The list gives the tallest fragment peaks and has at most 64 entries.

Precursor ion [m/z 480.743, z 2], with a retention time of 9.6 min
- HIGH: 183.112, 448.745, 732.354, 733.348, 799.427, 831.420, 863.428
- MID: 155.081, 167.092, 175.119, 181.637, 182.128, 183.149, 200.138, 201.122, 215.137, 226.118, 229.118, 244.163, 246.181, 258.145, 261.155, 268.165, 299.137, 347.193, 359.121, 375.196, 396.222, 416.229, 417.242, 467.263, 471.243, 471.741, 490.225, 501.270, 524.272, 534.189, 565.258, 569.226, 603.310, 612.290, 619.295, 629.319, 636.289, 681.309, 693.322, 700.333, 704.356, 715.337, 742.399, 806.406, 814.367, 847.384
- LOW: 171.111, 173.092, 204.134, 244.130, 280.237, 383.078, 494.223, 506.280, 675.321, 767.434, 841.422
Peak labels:
m/z 347.19: y3 +AEK
m/z 494.22: y4 +M[Oxidation]
m/z 565.26: y5 +A
m/z 693.32: y6 +Q
m/z 806.41: y7 +L
m/z 863.43: y8 +G
m/z 155.08: b2 +PG
m/z 268.17: b3 +L
m/z 396.22: b4 +Q
m/z 467.26: b5 +A
m/z 814.37: b8 +M[Oxidation]AE
m/z 258.15: y2-H2O
m/z 629.32: y6-CH4SO
m/z 675.32: y6-H2O
m/z 799.43: y8-CH4SO
m/z 448.75: p-CH4SO^2
m/z 471.74: p-H2O^2
Best hit: PGLQAM[Oxidation]AEK
ID confidence: 99%
Could also be: -
Theoretical neutral mass: 959.4746 Da | Bonds covered: 7 of 8 | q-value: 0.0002 | Protein match: Casein kinase II subunit beta (CKB1, P43639) | Residues: 139-147 | Organism: Saccharomyces cerevisiae | Neutral mass: 959.471 Da

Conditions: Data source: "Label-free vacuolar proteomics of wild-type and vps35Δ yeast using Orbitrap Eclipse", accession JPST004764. The origin of the sample is Saccharomyces cerevisiae. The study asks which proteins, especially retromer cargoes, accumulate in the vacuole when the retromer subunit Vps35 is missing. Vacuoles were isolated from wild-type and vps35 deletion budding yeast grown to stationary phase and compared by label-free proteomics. Conditions of this sample: strain: BY4741; material: isolated vacuoles; genotype: vps35 deletion; time: stationary phase. The protease here was trypsin. Mass spectrometer: Orbitrap Eclipse. Fragmentation method: HCD.